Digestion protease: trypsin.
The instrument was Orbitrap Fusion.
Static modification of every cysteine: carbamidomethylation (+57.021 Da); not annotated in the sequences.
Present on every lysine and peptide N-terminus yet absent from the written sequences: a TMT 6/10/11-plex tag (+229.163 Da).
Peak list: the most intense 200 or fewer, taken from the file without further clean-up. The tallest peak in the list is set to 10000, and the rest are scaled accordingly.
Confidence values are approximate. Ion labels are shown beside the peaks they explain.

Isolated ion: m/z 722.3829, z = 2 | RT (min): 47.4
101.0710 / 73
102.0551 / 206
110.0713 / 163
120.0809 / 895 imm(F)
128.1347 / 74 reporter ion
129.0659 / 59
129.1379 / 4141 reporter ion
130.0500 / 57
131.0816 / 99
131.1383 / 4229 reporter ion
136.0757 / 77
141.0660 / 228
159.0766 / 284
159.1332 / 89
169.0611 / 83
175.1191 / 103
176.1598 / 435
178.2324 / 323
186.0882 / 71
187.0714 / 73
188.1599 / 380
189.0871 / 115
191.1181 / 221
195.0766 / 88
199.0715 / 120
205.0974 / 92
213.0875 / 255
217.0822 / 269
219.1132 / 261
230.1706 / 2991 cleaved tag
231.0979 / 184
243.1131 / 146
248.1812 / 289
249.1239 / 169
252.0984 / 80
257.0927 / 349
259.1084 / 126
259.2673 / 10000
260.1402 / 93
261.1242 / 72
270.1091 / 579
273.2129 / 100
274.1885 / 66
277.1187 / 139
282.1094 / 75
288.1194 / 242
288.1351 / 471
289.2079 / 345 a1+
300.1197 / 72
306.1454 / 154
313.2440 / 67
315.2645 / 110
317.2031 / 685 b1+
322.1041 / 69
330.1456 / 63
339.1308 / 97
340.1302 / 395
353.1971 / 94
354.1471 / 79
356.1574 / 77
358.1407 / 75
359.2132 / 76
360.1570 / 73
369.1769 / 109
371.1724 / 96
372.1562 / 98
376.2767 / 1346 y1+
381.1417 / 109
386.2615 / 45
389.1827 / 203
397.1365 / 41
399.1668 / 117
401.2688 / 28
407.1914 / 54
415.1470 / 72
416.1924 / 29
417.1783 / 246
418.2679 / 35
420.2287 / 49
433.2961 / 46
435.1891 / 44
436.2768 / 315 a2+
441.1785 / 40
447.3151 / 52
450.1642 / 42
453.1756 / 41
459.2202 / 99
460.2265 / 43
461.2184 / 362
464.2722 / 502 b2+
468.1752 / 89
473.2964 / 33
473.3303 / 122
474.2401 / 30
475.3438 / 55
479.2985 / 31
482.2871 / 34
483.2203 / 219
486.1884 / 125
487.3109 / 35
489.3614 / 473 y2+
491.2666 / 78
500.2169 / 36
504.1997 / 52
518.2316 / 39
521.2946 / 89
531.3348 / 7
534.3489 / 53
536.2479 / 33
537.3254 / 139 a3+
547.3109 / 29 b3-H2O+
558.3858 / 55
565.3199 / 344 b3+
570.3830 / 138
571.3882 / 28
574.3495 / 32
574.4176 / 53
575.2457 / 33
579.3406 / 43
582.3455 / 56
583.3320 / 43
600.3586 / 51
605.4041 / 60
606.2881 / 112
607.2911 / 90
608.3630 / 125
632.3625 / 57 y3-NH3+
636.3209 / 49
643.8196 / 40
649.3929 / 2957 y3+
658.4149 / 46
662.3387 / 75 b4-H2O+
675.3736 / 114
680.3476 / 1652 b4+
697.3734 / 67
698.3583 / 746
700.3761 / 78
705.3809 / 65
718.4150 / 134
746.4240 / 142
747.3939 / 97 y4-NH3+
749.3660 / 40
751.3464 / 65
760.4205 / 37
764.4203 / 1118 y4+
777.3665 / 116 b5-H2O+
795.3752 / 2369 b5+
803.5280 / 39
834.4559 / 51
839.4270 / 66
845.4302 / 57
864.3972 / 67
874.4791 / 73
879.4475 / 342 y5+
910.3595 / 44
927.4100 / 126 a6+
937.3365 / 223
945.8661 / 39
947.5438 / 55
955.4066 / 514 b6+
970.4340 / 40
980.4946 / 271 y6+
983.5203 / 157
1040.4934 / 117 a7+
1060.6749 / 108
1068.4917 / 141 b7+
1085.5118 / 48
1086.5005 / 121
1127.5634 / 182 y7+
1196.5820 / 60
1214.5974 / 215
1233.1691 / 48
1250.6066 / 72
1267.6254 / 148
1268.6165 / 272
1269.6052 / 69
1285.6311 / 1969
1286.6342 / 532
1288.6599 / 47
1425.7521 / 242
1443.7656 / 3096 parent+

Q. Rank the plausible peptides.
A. SFTDN[Deamidated]CLK [99%]

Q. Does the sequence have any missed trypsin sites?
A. There are none.

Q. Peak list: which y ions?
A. y1, y2, y3, y4, y5, y6 and y7.

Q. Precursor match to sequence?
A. The calculated value is m/z 722.3813, and the resulting error is +2.2 ppm.